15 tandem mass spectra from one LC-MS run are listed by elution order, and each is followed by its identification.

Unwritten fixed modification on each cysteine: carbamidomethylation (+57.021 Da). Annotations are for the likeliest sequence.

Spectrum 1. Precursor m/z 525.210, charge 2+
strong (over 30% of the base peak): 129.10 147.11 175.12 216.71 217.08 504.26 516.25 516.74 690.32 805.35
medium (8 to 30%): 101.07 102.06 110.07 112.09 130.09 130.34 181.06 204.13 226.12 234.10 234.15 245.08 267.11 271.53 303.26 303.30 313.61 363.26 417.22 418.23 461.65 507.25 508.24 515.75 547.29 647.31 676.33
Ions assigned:
- Q immonium, 101.07
- E immonium, 102.06
- R-NH3 immonium, 112.09
- y1, 175.12
- a2, 217.08
- b2, 245.08
- y4, 417.22
- y5, 504.26
- y7, 690.32
- y8, 805.35
Plausible peptides:
* DEDGESGGQR | 99%
Formula: C38H60N14O21
Protein: Band 4.1-like protein 1 (EPB41L1, Q9H4G0)
Taxon: Homo sapiens
Residues whose order the peaks leave open: D1-E2, G4-E5, G7-Q9

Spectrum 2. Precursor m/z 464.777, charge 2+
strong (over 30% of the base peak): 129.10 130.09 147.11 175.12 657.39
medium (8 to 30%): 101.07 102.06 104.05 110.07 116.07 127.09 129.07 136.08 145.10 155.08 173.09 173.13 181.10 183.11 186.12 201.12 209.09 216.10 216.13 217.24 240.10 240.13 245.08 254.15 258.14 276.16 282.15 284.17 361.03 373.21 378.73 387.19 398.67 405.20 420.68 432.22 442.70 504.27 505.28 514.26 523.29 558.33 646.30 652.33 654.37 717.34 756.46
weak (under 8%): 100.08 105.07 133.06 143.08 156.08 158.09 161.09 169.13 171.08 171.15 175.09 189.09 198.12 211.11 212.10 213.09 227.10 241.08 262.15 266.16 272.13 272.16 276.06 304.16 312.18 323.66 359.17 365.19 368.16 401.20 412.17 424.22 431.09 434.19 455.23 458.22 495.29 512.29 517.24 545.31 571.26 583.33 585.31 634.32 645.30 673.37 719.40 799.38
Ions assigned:
- E immonium, 102.06
- y1-H2O, 129.10
- y1-NH3, 130.09
- a2, 145.10
- y1, 147.11
- b2-H2O, 155.08
- b2, 173.09
- b3-H2O, 254.15
- y2-H2O, 258.14
- y2, 276.16
- y3, 373.21
- y7 2+, 378.73
- y5, 558.33
- y6, 657.39
- y7, 756.46
Plausible peptides:
* ATVVGKPEK | 99%
Formula: C41H73N11O13
Protein: Haloacid dehalogenase-like hydrolase domain-containing protein 2 (HDHD2, Q9H0R4)
Taxon: Homo sapiens
Residues whose order the peaks leave open: A1-T2, G5-K6

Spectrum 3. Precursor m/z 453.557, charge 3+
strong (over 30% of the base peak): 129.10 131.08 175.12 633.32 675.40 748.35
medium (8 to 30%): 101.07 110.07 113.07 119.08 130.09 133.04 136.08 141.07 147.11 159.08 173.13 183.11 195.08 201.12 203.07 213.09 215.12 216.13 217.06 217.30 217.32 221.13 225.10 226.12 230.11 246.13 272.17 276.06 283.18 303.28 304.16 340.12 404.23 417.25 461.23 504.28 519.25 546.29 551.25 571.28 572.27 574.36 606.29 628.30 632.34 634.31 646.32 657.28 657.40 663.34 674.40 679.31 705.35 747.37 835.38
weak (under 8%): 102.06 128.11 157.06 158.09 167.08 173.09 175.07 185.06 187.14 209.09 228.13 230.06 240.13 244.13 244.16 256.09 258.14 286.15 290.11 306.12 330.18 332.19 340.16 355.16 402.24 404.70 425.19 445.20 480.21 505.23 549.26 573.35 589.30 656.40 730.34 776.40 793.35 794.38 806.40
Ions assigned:
- Q immonium, 101.07
- E immonium, 102.06
- y1-H2O, 129.10
- y1-NH3, 130.09
- y2 2+, 131.08
- y1, 147.11
- b2, 216.13
- y2-NH3, 244.13
- y5-H2O 2+, 286.15
- b3, 330.18
- y3, 332.19
- y4, 461.23
- b9-H2O 2+, 505.23
- y5-H2O, 571.28
- y10 2+, 572.27
- y5, 589.30
- b6, 657.28
Plausible peptides:
* SKNPDDLQEANK | 90%
Formula: C55H91N17O23
Protein: ADP-ribosylation factor-binding protein GGA3 (GGA3, Q9NZ52)
Taxon: Homo sapiens
Residues whose order the peaks leave open: S1-K2, P4-D6
Looks chimeric with: ASDSELER, 2+, precursor 453.71. Ions: b2 159.08, y1 175.12, y2 304.16, y3 417.25, y4 546.29, y5 633.32, y6 748.35, y7 835.38

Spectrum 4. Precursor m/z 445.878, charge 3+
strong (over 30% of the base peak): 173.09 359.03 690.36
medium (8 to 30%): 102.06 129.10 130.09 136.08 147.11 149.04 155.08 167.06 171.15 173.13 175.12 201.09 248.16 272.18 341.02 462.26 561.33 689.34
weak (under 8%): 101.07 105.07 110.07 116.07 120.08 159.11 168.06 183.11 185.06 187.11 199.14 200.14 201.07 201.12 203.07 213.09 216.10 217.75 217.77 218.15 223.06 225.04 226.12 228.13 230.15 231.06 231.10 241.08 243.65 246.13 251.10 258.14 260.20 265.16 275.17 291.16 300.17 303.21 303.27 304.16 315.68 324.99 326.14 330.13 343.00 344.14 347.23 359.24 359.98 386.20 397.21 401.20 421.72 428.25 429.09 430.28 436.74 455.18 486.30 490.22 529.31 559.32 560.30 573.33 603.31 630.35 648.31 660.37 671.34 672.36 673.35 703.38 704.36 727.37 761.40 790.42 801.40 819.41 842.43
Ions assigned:
- Q immonium, 101.07
- E immonium, 102.06
- Y immonium, 136.08
- y1, 175.12
- b2, 216.10
- y4 2+, 265.16
- y2, 303.21
- y5 2+, 315.68
- y7 2+, 421.72
- y4, 529.31
- y5, 630.35
- y6-H2O, 727.37
- y7, 842.43
Plausible peptides:
* SQDYPDTPEKR | 90%
Formula: C56H86N16O22
Protein: Regulating synaptic membrane exocytosis protein 1 (RIMS1, Q86UR5)
Taxon: Homo sapiens
Residues whose order the peaks leave open: S1-Q2, D3-Y4, P5-D6, P8-E9
Looks chimeric with: AEEVDVTK, 2+, precursor 445.73. Ions: y1 147.11, b2 201.09, y2 248.16, b3 330.13, y3 347.23, y4 462.26, y5 561.33, y6 690.36, y7 819.41

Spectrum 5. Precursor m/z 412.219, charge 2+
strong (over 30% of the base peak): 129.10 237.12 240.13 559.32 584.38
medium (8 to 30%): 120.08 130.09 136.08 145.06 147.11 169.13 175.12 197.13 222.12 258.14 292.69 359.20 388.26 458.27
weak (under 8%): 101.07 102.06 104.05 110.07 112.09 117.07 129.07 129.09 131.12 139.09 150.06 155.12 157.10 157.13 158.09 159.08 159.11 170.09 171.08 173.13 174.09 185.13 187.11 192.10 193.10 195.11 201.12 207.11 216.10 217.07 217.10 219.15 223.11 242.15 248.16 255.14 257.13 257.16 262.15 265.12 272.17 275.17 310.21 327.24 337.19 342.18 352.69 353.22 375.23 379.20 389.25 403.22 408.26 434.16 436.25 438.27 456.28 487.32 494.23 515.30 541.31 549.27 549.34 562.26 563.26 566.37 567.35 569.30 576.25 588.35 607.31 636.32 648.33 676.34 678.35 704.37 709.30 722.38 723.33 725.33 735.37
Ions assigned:
- R-NH3 immonium, 112.09
- Y immonium, 136.08
- y1-NH3, 158.09
- y1, 175.12
- a2, 237.12
- y2-NH3, 255.14
- b2, 265.12
- y2, 272.17
- y3-NH3, 342.18
- y6-H2O 2+, 352.69
- y3, 359.20
- parent-H2O 2+, 403.22
- y4, 458.27
- y5-H2O, 541.31
- y5, 559.32
- y6-H2O, 704.37
- y6, 722.38
Plausible peptides:
* TYTVSPR | 99%
Formula: C36H58N10O12
Protein: G protein-regulated inducer of neurite outgrowth 1 (GPRIN1, Q7Z2K8)
Taxon: Homo sapiens
Residues whose order the peaks leave open: none
Looks chimeric with: SGAIDMTK, 2+, precursor 411.70. Ions: b2 145.06, y1 147.11, b3 216.10, y2 248.16, y3 379.20, y4 494.23, y6 678.35, y7 735.37

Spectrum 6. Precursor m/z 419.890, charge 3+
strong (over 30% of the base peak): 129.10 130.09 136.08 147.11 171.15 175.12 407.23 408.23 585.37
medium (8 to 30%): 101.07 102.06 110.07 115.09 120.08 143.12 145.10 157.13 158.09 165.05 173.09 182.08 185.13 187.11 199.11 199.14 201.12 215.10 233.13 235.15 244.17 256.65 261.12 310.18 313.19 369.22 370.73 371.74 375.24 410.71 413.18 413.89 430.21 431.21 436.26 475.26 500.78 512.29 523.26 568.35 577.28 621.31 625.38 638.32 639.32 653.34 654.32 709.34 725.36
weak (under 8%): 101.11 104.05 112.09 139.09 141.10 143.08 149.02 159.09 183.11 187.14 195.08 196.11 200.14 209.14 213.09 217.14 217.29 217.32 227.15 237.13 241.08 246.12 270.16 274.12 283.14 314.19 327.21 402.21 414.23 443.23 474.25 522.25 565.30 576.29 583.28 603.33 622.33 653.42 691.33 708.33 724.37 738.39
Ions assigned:
- a1, 101.07
- E immonium, 102.06
- R-NH3 immonium, 112.09
- y1-NH3, 158.09
- y1, 175.12
- b2-NH3, 241.08
- y6 2+, 371.74
- parent-H2O 3+, 413.89
- y7 2+, 436.26
- y8 2+, 500.78
- y9 2+, 565.30
Plausible peptides:
* QEEELRGQIR | 90%
Formula: C51H88N18O19
Protein: GRIP1-associated protein 1 (GRIPAP1, Q4V328)
Taxon: Homo sapiens
Residues whose order the peaks leave open: L5-I9

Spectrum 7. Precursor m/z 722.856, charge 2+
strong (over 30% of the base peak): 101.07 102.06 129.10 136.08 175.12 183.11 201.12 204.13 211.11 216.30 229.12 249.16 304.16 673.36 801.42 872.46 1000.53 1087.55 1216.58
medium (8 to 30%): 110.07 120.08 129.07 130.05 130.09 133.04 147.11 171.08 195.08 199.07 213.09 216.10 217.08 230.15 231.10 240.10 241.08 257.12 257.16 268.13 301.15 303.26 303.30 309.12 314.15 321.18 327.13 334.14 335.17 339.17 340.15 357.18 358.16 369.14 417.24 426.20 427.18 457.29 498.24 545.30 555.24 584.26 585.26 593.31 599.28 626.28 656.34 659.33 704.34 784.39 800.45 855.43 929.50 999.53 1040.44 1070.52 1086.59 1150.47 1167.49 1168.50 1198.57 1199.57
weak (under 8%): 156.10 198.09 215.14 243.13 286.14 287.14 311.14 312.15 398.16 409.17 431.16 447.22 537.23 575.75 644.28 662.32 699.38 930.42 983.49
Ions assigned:
- Q immonium, 101.07
- a1, 102.06
- y1, 175.12
- int(SQ-H2O), 198.09
- int(ES-H2O), 199.07
- a2, 201.12
- b2-H2O, 211.11
- int(LE-CO), 215.14
- int(SQ), 216.10
- int(ES), 217.08
- b2, 229.12
- int(LE), 243.13
- int(QQ), 257.12
- y2-NH3, 287.14
- y2, 304.16
- b3-H2O, 340.15
- b3, 358.16
- y3, 417.24
- b4-H2O, 427.18
- y4, 545.30
- b5-H2O, 555.24
- b6-H2O, 626.28
- b6, 644.28
- y5-NH3, 656.34
- y5, 673.36
- y6-NH3, 784.39
- y6, 801.42
- y7-NH3, 855.43
- y7, 872.46
- y8-NH3, 983.49
- y8, 1000.53
- y9-NH3, 1070.52
- y9, 1087.55
- y10-H2O, 1198.57
- y10-NH3, 1199.57
- y10, 1216.58
Plausible peptides:
* EVESQAQQQLER | 99%
Formula: C58H97N19O24
Protein: Voltage-dependent L-type calcium channel subunit beta-3 (CACNB3, P54284)
Taxon: Homo sapiens
Residues whose order the peaks leave open: E1-V2

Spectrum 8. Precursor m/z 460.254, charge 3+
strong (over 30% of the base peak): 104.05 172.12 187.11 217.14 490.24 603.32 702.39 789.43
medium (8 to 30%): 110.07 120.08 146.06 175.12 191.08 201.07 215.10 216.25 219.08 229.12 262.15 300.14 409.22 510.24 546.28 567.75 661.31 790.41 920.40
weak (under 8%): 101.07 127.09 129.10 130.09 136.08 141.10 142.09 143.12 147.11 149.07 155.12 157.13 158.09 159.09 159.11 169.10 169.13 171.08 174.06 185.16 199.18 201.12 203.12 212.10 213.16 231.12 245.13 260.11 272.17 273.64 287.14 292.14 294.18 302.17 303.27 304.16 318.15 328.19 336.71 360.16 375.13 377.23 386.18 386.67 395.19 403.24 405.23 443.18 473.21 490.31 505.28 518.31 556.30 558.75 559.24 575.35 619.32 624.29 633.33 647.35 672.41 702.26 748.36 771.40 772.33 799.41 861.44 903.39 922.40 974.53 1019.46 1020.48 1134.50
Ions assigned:
- H immonium, 110.07
- F immonium, 120.08
- y1-H2O, 129.10
- y1-NH3, 130.09
- y1, 147.11
- y2, 294.18
- a4, 377.23
- b4, 405.23
- a5, 490.31
- y4, 505.28
- b5, 518.31
- y9 2+, 556.30
- y5, 619.32
- y11 2+, 633.33
- y6, 748.36
- y7, 861.44
- y8, 974.53
Plausible peptides:
* LPGHLLENPNFK | 90%
Formula: C64H99N17O17
Protein: Metabotropic glutamate receptor 1 (GRM1, Q13255)
Taxon: Homo sapiens
Residues whose order the peaks leave open: P2-G3, P9-N10
Looks chimeric with: MSVIWER, 2+, precursor 460.74. Ions: y1 175.12, b2 219.08, y2 304.16, b3 318.15, y3 490.24, y4 603.32, y5 702.39, y6 789.43

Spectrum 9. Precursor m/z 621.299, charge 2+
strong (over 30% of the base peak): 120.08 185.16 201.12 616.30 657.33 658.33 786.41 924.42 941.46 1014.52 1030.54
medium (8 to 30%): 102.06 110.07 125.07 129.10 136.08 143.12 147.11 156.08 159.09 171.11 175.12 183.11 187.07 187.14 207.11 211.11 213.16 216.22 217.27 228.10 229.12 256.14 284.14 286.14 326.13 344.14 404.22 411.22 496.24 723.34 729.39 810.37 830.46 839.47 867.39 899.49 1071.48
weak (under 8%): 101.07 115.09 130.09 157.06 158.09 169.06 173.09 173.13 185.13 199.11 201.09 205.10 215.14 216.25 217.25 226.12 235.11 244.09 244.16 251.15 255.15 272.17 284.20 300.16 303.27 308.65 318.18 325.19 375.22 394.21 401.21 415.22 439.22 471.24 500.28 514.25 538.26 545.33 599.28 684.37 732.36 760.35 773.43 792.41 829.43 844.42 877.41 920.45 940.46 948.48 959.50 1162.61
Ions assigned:
- Q immonium, 101.07
- F immonium, 120.08
- a2, 143.12
- y1-NH3, 158.09
- b2, 171.11
- y1, 175.12
- b3, 318.18
- y4, 538.26
- y6, 723.34
- y7, 810.37
- y8, 867.39
- y9, 924.42
- y10, 1071.48
Plausible peptides:
* GLFGGSGQTFDR | 99%
Formula: C54H80N16O18
Protein: Syntaxin-binding protein 5-like (STXBP5L, Q9Y2K9)
Taxon: Homo sapiens
Residues whose order the peaks leave open: G1-L2, G7-Q8, T9-D11

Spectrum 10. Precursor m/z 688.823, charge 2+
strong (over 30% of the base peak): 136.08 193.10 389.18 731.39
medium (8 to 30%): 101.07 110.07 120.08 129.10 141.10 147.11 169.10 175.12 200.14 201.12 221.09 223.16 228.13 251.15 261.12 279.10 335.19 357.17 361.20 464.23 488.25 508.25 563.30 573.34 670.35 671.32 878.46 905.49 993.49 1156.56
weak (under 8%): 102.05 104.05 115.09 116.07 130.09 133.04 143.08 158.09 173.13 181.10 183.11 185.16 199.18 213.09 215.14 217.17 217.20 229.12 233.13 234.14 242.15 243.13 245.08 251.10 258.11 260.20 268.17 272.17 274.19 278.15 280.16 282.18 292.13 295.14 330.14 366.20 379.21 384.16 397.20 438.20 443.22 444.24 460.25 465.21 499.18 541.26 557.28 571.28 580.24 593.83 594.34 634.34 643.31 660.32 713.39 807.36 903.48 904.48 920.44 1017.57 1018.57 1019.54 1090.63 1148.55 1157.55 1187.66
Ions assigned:
- E immonium, 102.05
- F immonium, 120.08
- y1-H2O, 129.10
- y1-NH3, 130.09
- Y immonium, 136.08
- y1, 147.11
- a2, 193.10
- b2, 221.09
- y2, 234.14
- int(PAV), 268.17
- y3, 335.19
- y7 2+, 366.20
- b3, 384.16
- int(PAVE), 397.20
- y4, 464.23
- b4, 499.18
- y5, 563.30
- y6, 634.34
- y7-H2O, 713.39
- y7, 731.39
- y8, 878.46
- y9, 993.49
- y10, 1156.56
Plausible peptides:
* GYYDFPAVETSK | 99%
Formula: C64H89N13O21
Protein: UPF0606 protein KIAA1549L (KIAA1549L, Q6ZVL6)
Taxon: Homo sapiens
Residues whose order the peaks leave open: G1-Y2

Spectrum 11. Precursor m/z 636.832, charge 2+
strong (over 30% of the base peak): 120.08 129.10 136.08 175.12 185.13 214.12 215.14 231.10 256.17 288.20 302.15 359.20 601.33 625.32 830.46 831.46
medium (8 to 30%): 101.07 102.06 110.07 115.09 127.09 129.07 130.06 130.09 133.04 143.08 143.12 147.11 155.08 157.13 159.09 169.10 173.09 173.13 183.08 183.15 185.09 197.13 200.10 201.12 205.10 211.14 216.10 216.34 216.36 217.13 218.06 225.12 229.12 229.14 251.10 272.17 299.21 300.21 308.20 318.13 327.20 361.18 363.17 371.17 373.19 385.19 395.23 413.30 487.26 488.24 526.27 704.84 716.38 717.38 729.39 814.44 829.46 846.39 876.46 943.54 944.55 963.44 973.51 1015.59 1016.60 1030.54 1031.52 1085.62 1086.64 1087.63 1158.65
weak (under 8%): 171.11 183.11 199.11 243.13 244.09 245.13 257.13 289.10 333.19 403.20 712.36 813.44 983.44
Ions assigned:
- Q immonium, 101.07
- a1, 102.06
- F immonium, 120.08
- y1, 175.12
- a2, 215.14
- b2-H2O, 225.12
- b2, 243.13
- y2-NH3, 245.13
- y3, 359.20
- y8 2+, 487.26
- y4, 488.24
- b5-H2O, 526.27
- y5, 601.33
- y6-NH3, 712.36
- y6, 729.39
- y7, 876.46
- y8, 973.51
- y9, 1030.54
Plausible peptides:
* EIGPFQLEPSR | 99%
Formula: C57H89N15O18
Protein: Rabenosyn-5 (RBSN, Q9H1K0)
Taxon: Homo sapiens
Residues whose order the peaks leave open: E1-I2, P9-S10

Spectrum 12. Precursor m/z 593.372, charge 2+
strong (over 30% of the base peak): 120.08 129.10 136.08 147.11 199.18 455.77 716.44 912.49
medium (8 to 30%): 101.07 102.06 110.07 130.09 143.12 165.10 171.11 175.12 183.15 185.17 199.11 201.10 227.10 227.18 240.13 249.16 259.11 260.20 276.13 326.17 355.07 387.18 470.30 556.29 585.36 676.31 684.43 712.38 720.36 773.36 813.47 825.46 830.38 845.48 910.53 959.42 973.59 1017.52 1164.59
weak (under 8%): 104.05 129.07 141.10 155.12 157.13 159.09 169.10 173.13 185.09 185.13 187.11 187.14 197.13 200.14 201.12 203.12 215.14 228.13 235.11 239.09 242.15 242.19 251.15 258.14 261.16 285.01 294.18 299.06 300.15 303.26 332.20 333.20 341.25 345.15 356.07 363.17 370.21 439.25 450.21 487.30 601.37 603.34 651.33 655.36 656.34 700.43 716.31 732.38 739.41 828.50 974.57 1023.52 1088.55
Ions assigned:
- E immonium, 102.06
- F immonium, 120.08
- y1, 175.12
- a2, 185.17
- b3, 341.25
- b4, 470.30
- y8 2+, 487.30
- y6, 716.44
- y7, 845.48
- y8, 973.59
Plausible peptides:
* VLKEPLAFLR | 90%
Formula: C57H96N14O13
Protein: Isoform 2 of Synaptoporin (SYNPR, Q8TBG9-2)
Taxon: Homo sapiens
Residues whose order the peaks leave open: V1-L2, P5-L9

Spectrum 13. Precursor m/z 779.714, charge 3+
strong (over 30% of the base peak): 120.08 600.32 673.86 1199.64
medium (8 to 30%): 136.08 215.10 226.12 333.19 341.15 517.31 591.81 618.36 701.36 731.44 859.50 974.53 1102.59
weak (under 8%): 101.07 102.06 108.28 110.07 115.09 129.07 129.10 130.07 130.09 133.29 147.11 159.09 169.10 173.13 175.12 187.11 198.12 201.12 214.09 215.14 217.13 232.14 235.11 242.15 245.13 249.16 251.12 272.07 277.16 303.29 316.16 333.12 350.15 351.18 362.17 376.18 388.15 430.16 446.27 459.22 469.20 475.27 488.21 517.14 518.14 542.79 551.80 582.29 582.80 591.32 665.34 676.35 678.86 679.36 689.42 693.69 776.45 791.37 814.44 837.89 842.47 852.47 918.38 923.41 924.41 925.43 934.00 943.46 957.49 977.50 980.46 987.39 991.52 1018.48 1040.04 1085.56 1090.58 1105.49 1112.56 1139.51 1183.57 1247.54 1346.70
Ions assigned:
- a1, 101.07
- E immonium, 102.06
- Y immonium, 136.08
- y1, 175.12
- y6 2+, 351.18
- y4, 475.27
- y6, 701.36
- y7, 814.44
- b9, 918.38
- y8, 977.50
- b10-H2O, 987.39
- y9, 1090.58
- b12, 1247.54
Plausible peptides:
* QNSATESAESIEIYIPEAQTR | 90%
Formula: C98H157N27O39
Protein: Disks large-associated protein 1 (DLGAP1, O14490)
Taxon: Homo sapiens
Residues whose order the peaks leave open: Q1-E9, S10-E12, P16-E17, A18-T20

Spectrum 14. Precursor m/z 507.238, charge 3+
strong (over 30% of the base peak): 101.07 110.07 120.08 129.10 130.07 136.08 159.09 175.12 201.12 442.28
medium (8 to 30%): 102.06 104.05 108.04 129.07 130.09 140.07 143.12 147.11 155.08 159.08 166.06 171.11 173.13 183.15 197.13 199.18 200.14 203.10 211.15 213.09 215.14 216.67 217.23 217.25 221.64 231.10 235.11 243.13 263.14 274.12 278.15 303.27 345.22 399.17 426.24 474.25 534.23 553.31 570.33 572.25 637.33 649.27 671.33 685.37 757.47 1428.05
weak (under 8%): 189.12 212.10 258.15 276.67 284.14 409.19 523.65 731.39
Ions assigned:
- Q immonium, 101.07
- Y immonium, 136.08
- W immonium, 159.09
- y1, 175.12
- b2, 213.09
- y4 2+, 221.64
- y3, 345.22
- b3, 399.17
- y4, 442.28
- int(PWYS), 534.23
- y5-NH3, 553.31
- y5, 570.33
- b5, 649.27
- y6, 685.37
Plausible peptides:
* DPWYSWDQPGLR | 99%
Formula: C71H94N18O20
Protein: NADH dehydrogenase [ubiquinone] 1 beta subcomplex subunit 8, mitochondrial (NDUFB8, O95169)
Taxon: Homo sapiens
Residues whose order the peaks leave open: D1-P2, Y4-S5, G10-L11

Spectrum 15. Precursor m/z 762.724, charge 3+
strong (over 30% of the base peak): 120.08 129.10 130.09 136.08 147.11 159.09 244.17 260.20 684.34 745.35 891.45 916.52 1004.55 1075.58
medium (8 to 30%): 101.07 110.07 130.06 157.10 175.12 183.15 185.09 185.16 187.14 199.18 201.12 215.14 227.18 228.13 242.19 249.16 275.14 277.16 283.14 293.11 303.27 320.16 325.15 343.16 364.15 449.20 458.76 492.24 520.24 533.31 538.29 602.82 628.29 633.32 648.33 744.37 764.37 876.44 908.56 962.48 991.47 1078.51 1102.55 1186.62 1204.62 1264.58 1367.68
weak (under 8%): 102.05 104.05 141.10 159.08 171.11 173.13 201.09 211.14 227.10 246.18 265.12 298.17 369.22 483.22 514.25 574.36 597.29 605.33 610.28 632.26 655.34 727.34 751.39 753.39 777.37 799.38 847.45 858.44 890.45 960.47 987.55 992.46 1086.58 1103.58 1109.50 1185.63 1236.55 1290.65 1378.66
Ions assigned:
- E immonium, 102.05
- F immonium, 120.08
- y1-H2O, 129.10
- y1-NH3, 130.09
- y1, 147.11
- b2, 159.08
- a3, 228.13
- y2, 244.17
- b4-H2O, 325.15
- b4, 343.16
- y8 2+, 458.76
- b6-H2O, 483.22
- y8, 916.52
- y9, 987.55
- y11-H2O, 1185.63
- y12, 1290.65
Plausible peptides:
* SAPSSAPSTPLSTDAPEFLSVPK | 90%
Formula: C101H160N24O36
Protein: Cytoplasmic phosphatidylinositol transfer protein 1 (PITPNC1, Q9UKF7)
Taxon: Homo sapiens
Residues whose order the peaks leave open: S1-A2, P3-S4, S5-L11, S12-D14, P16-V21

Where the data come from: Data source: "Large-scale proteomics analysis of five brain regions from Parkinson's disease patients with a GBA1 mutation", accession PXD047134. Sample origin: Homo sapiens. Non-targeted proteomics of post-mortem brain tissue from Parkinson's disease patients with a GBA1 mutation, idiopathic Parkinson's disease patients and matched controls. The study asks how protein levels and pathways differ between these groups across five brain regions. Sample conditions: material: brain tissue; clinical group: idiopathic Parkinson's disease. The protease here was trypsin. Fragmentation: HCD; instrument: Q Exactive HF.